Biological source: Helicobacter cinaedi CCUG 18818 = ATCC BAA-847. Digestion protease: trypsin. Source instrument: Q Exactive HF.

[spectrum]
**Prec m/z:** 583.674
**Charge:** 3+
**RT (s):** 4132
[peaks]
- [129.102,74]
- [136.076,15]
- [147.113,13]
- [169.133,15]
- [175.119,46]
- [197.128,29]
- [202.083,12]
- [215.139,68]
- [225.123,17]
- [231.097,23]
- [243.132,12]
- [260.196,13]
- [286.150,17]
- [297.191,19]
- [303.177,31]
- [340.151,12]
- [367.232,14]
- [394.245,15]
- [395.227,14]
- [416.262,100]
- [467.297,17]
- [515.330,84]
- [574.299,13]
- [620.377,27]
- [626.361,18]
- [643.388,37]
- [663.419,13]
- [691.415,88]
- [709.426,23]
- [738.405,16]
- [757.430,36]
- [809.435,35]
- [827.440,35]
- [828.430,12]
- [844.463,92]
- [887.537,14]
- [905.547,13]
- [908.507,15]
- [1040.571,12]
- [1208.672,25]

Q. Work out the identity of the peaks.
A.
175.119,y1
303.177,y2
416.262,y3
515.330,y4
643.388,y5
757.430,y6
844.463,y7
1208.672,y11
243.132,b2
709.426,b7
905.547,b9
286.150,y2-NH3
626.361,y5-NH3
827.440,y7-NH3
225.123,b2-H2O
395.227,b4-H2O
620.377,b6-H2O
691.415,b7-H2O
887.537,b9-H2O
215.139,a2
169.133,int. PV-CO
197.128,int. PV
202.083,int. SN
297.191,int. KPA
394.245,int. KPAP

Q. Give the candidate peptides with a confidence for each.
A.
- ELGLKPAPVSNQVIQR (prob. 0.99)

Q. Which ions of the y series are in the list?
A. y1, y2, y3, y4, y5, y6, y7 and y11.